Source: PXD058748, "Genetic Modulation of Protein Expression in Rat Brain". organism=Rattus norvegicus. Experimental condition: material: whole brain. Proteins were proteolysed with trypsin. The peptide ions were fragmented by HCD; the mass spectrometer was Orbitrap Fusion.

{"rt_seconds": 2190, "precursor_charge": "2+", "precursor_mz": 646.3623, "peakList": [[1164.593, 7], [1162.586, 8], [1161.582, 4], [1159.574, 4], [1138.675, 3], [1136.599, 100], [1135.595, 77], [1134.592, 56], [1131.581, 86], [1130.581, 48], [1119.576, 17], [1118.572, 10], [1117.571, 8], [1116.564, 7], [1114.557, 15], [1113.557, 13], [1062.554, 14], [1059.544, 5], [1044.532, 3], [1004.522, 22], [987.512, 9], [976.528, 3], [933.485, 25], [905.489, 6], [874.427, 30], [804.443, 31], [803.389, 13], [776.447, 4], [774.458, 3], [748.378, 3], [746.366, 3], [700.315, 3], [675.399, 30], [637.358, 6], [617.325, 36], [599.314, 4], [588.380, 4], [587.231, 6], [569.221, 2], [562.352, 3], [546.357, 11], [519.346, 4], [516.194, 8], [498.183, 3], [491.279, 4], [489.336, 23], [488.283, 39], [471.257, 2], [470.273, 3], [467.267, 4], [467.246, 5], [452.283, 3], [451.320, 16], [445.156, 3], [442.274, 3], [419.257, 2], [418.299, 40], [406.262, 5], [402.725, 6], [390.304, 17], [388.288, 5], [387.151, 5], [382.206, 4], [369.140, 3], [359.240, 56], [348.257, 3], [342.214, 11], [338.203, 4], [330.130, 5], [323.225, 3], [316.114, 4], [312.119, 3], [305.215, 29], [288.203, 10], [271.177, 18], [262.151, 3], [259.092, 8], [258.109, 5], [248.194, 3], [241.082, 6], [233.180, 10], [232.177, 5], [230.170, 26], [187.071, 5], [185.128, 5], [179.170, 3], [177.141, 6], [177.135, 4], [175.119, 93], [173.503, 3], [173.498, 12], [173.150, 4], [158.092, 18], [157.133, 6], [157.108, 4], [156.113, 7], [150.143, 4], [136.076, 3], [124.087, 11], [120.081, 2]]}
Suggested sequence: (tmtpro)-LAGEEEALR
Conf.: 99%
Calculated mass: 1290.7104 Da
From protein: RanBP-type and C3HC4-type zinc finger-containing protein 1 (Rbck1, Q62921)
Protein positions: 238-246
Species: Rattus norvegicus
Order not shown by the fragments: none
Peak identities: 157.108: y1-H2O, 157.133: int. AL-CO, 158.092: y1-NH3, 175.119: y1, 185.128: int. AL, 187.071: int. GE, 241.082: int. EE-H2O, 258.109: int. AGE, 259.092: int. EE, 271.177: y2-NH3, 288.203: y2, 305.215: cleaved tag, 312.119: int. EEA-H2O, 316.114: int. GEE, 330.130: int. EEA, 342.214: y3-NH3, 359.240: y3, 387.151: int. AGEE, 390.304: a1, 418.299: b1, 445.156: int. GEEE, 470.273: y4-H2O, 471.257: y4-NH3, 488.283: y4, 489.336: b2, 546.357: b3, 599.314: y5-H2O, 617.325: y5, 637.358: prec-H2O^2, 675.399: b4, 746.366: y6, 776.447: a5, 803.389: y7, 804.443: b5, 874.427: y8, 905.489: a6, 933.485: b6, 976.528: a7, 1004.522: b7